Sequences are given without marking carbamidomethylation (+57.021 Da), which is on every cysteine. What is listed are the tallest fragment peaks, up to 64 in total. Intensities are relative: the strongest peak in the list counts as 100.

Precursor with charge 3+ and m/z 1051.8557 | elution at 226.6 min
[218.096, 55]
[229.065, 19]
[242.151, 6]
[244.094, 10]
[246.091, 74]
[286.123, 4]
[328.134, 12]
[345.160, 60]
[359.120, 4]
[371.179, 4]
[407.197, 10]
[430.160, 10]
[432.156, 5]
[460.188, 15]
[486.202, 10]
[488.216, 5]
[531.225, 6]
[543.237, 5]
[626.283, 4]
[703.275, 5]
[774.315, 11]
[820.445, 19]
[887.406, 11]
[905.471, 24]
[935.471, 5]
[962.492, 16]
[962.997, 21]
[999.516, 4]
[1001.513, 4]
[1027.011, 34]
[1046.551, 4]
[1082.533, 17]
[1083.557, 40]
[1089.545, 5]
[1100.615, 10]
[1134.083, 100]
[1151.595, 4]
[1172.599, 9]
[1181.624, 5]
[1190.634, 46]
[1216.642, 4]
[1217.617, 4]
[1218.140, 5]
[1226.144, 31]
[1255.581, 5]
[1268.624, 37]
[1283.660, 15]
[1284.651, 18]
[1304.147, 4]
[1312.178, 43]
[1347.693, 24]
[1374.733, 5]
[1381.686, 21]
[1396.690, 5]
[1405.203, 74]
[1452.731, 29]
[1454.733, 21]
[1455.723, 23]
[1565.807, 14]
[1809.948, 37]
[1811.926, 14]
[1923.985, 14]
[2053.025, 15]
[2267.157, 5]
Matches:
  NMVDAGDAITIENPFLAIWFDRSGLMEK (secure, 99%)
Molecular formula: C141H217N35O43S2 | Matched intensity: 86% | Bond coverage: 20 of 27 | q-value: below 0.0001 | Residues whose order the peaks leave open: N1-M2, P14-F15, R22-L25, M26-K28
Explained peaks:
[218.096, 55] a2
[229.065, 19] b2-NH3
[242.151, 6] ?
[244.094, 10] int(EN)
[246.091, 74] b2
[286.123, 4] ?
[328.134, 12] b3-NH3
[345.160, 60] b3
[359.120, 4] int(DAGD)
[371.179, 4] ?
[407.197, 10] y3
[430.160, 10] ?
[432.156, 5] ?
[460.188, 15] b4
[486.202, 10] ?
[488.216, 5] int(ENPF)
[531.225, 6] b5
[543.237, 5] ?
[626.283, 4] ?
[703.275, 5] b7
[774.315, 11] b8
[820.445, 19] y7
[887.406, 11] b9
[905.471, 24] y15^2+
[935.471, 5] y8
[962.492, 16] y16^2+
[962.997, 21] y16^2+ isotope
[999.516, 4] ?
[1001.513, 4] ?
[1027.011, 34] y17^2+
[1046.551, 4] ?
[1082.533, 17] y9
[1083.557, 40] y18^2+
[1089.545, 5] ?
[1100.615, 10] ?
[1134.083, 100] y19^2+
[1151.595, 4] ?
[1172.599, 9] ?
[1181.624, 5] y20-H2O^2+
[1190.634, 46] y20^2+
[1216.642, 4] ?
[1217.617, 4] y21-NH3^2+
[1218.140, 5] ?
[1226.144, 31] y21^2+
[1255.581, 5] ?
[1268.624, 37] y10
[1283.660, 15] y22^2+
[1284.651, 18] ?
[1304.147, 4] ?
[1312.178, 43] y23^2+
[1347.693, 24] y24^2+
[1374.733, 5] ?
[1381.686, 21] y11
[1396.690, 5] y25-NH3^2+
[1405.203, 74] y25^2+
[1452.731, 29] y12
[1454.733, 21] y26^2+
[1455.723, 23] ?
[1565.807, 14] y13
[1809.948, 37] y15
[1811.926, 14] ?
[1923.985, 14] y16
[2053.025, 15] y17
[2267.157, 5] y19

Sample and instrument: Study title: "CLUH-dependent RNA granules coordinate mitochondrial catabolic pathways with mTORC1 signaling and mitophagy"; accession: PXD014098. The sample analysed here came from Mus musculus. Proteins extracted in 4% SDS, acetone precipitated, reduced/alkylated, LysC/trypsin digested, SDB-RPS StageTip desalted; Easy nLC 1000 with 50 cm C18 column, 240 min gradient, Q Exactive Plus DDA top10 HCD; MaxQuant LFQ. Sample details: material: primary hepatocytes; genotype: liver-specific Cluh knockout. The proteins were cleaved with trypsin. Precursor fragmentation: HCD.